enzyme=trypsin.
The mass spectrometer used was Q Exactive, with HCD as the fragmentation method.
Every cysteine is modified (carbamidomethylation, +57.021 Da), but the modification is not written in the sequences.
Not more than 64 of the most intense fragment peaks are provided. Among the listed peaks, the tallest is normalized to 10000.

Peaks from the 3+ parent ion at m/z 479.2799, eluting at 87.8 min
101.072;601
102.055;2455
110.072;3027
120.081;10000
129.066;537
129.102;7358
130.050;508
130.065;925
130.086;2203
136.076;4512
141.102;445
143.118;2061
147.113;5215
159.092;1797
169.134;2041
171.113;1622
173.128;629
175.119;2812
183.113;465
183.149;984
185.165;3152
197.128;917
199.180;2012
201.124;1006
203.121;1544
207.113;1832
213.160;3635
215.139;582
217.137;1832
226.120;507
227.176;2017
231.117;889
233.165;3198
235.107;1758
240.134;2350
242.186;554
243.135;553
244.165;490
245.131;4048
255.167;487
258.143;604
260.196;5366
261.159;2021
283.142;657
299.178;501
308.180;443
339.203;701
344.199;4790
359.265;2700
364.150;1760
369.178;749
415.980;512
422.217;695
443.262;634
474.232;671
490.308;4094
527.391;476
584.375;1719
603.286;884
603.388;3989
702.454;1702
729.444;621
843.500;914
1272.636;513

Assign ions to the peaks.
147.11 (y1); 260.20 (y2); 359.27 (y3); 490.31 (y4); 603.39 (y5); 702.45 (y6); 258.14 (b2); 129.10 (y1-H2O); 130.09 (y1-NH3); 242.19 (y2-H2O); 240.13 (b2-H2O); 474.23 (b4-H2O); 603.29 (b5-H2O); 102.06 (a1); 344.20 (internal VIM); 364.15 (internal SFE); 120.08 (immonium F)

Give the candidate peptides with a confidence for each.
EKSFEIVIMVLK [confident, 99%]

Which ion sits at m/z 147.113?
The signal at m/z 147.113 is annotated y1: the last residue (K), charge 1+.

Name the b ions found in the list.
b2.

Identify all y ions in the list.
y1, y2, y3, y4, y5 and y6.

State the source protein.
Galectin-8 (LGALS8, O00214), residues 100 to 111.